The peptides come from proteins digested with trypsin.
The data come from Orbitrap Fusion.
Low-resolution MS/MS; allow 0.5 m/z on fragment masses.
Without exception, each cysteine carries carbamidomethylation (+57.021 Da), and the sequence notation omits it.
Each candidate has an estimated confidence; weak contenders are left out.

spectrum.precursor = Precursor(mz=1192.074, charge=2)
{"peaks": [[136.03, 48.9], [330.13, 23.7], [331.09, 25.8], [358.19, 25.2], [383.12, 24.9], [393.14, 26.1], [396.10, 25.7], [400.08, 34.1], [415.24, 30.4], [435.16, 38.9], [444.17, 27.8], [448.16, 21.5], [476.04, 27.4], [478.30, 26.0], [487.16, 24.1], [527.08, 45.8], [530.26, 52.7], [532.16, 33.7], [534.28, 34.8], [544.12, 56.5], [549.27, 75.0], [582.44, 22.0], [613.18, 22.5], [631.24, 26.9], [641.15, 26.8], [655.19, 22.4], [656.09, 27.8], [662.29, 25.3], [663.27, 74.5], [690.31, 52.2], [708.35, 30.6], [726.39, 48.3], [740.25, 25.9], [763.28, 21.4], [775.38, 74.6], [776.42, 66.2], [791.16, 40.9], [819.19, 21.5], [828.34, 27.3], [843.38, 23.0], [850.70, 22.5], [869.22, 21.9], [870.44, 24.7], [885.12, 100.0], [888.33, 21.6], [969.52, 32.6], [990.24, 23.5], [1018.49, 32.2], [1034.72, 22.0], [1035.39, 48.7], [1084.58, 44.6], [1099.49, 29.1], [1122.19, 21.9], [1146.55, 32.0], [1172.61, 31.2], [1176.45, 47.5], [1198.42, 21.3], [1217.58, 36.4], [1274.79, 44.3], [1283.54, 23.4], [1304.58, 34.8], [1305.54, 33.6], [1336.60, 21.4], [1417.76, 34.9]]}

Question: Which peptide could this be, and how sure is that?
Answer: IYDNTTEELSAEEILLNCQK
Conf.: 0.99
Other possibilities: -

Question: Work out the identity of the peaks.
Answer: 136.03 is immonium Y | 435.16 is y3 | 478.30 is a4 | 549.27 is y4 | 662.29 is y5 | 690.31 is b6-18 | 708.35 is b6 | 775.38 is y6 | 819.19 is b7-18 | 870.44 is y7-18 | 888.33 is y7 | 1146.55 is y9 | 1217.58 is y10 | 1304.58 is y11 | 1305.54 is y11 isotope | 1417.76 is y12

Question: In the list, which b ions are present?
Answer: b6.